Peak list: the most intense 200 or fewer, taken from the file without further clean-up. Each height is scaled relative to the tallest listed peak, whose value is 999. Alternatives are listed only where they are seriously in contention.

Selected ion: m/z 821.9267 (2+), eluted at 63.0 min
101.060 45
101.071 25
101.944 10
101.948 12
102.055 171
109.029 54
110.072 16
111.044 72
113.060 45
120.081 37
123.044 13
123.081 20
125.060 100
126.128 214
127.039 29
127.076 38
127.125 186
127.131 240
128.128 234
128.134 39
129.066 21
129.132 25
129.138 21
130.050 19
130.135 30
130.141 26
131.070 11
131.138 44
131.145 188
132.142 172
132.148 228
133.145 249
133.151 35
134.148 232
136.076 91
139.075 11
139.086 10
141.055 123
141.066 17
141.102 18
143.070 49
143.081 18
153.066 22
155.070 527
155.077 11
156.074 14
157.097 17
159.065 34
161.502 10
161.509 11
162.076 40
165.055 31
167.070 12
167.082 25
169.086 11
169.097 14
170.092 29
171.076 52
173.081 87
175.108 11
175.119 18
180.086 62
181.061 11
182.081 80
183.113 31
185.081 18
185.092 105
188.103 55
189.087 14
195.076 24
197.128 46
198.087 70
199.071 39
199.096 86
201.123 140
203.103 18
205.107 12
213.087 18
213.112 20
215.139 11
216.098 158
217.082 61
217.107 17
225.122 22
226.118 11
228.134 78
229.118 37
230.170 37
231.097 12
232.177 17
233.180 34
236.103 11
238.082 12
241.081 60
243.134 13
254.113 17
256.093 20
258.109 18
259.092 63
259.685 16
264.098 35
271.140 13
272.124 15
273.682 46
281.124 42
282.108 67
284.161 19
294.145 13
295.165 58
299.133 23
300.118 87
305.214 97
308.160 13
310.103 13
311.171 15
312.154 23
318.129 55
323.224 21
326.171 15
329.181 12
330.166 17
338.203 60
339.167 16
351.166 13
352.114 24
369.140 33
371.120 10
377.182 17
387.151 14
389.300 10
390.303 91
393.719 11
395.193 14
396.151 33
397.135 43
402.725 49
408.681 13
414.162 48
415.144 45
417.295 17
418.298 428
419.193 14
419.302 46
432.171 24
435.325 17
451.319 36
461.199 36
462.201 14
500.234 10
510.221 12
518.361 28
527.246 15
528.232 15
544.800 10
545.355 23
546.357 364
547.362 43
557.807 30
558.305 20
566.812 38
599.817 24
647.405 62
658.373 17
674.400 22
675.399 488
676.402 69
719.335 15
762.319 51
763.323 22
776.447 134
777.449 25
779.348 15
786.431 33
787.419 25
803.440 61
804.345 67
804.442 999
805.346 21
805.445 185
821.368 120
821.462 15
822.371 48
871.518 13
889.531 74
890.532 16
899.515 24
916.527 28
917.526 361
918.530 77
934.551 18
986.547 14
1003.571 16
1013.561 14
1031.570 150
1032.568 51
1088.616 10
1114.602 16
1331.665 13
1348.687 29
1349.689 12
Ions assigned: 182.081 y1, 295.165 y2, 418.298 b1, 546.357 b2, 675.399 b3, 804.442 b4, 917.526 b5, 1031.570 b6, 1348.687 b9, 658.373 b3-NH3, 786.431 b4-H2O, 787.419 b4-NH3, 899.515 b5-H2O, 1013.561 b6-H2O, 1114.602 b7-H2O, 1331.665 b9-NH3, 390.303 a1, 518.361 a2, 647.405 a3, 776.447 a4, 889.531 a5, 1003.571 a6, 175.108 int(TT-CO), 185.092 int(TT-H2O), 188.103 int(NT-CO), 189.087 int(TD-CO), 198.087 int(NT-H2O), 199.071 int(TD-H2O), 201.123 int(DL-CO), 203.103 int(TT), 215.139 int(EL-CO), 216.098 int(NT), 217.082 int(TD), 225.122 int(EL-H2O), 228.134 int(LN), 229.118 int(DL), 231.097 int(EE-CO), 241.081 int(EE-H2O), 243.134 int(EL), 258.109 int(QE), 259.092 int(EE), 300.118 int(TTD-H2O), 311.171 int(LNT-H2O), 312.154 int(TDL-H2O), 318.129 int(TTD), 329.181 int(LNT), 330.166 int(TDL), 369.140 int(QEE-H2O), 387.151 int(QEE), 432.171 int(NTTD), 500.234 int(QEEL), 101.071 imm. Q, 102.055 imm. E, 136.076 imm. Y, 305.214 intact tag, 126.128 reporter, 127.125 reporter, 127.131 reporter, 128.128 reporter, 128.134 reporter, 129.132 reporter, 129.138 reporter, 130.135 reporter, 130.141 reporter, 131.138 reporter, 131.145 reporter, 132.142 reporter, 132.148 reporter, 133.145 reporter, 133.151 reporter, 134.148 reporter, 419.302 b1 M+1, 547.362 b2 M+1, 676.402 b3 M+1, 777.449 a4 M+1, 805.445 b4 M+1, 890.532 a5 M+1, 918.530 b5 M+1, 1032.568 b6 M+1, 1349.689 b9 M+1
Interpretation: (tmtpro)-LQEELNTTDLY, probability 99%
Calculated mass: 1641.8422 Da
Intensity explained: 67%
Bonds covered: 8 of 10
From protein: tRNA (32-2'-O)-methyltransferase regulator THADA (THADA, Q6YHU6)
Observed mass: 1641.839 Da
Residues whose order the peaks leave open: T7-D9

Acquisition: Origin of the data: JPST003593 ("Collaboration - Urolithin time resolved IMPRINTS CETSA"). Sample from Homo sapiens. Sample conditions: strain: HEK293; material: cells; fraction: 2. Proteolysis was carried out with trypsin. The measurements used Q Exactive as the mass spectrometer and HCD for fragmentation.